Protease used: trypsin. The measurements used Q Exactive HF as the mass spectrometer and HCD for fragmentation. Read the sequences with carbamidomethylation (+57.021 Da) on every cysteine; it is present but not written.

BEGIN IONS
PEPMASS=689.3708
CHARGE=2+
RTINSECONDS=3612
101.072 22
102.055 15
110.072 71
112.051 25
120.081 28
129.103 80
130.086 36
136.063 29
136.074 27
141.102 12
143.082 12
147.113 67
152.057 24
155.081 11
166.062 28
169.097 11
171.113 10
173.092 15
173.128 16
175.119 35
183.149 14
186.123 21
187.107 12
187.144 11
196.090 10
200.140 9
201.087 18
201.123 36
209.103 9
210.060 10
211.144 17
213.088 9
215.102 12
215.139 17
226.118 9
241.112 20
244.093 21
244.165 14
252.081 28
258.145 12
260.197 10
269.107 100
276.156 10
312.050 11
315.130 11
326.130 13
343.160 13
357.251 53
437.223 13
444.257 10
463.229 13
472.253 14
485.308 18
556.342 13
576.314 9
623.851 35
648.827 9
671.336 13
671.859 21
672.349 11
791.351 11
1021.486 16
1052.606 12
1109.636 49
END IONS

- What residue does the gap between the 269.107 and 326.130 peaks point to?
  The two peaks differ by 57.023; this matches glycine (G), residue mass 57.021.

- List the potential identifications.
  {"MHGGGPSVVAGAPLK": "99%"}

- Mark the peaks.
  imm. H = 110.072, y1-H2O = 129.103, y1-NH3 = 130.086, y1 = 147.113, int. GAP = 226.118, a2 = 241.112, y2 = 260.197, b2 = 269.107, b3 = 326.130, y3 = 357.251, y5 = 485.308, y6 = 556.342, y14++ = 623.851, b12 = 1021.486, y12 = 1052.606, y13 = 1109.636

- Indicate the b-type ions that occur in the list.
  b2, b3 and b12.

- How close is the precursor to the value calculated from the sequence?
  The theoretical m/z is 689.3690, which gives an error of +2.6 ppm.